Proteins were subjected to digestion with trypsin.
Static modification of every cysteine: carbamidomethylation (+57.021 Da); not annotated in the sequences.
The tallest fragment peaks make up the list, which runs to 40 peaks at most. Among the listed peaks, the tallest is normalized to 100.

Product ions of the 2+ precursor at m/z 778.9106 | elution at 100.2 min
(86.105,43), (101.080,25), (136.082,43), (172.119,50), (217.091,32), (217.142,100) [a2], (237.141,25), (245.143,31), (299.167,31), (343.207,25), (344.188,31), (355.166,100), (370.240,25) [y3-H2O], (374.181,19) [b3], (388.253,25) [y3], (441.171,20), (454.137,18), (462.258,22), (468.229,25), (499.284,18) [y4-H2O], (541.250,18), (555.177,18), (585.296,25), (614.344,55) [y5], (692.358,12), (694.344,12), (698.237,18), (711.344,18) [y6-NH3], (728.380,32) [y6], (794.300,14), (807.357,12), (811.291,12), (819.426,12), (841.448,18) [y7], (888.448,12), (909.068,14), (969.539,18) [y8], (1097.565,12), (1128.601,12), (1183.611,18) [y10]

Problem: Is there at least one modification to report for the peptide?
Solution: No modification to report.

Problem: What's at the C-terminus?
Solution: K (lysine).

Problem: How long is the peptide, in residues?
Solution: Residues: 13.

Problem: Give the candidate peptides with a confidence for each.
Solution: MLETLQLNPEQLK
P(correct): 99%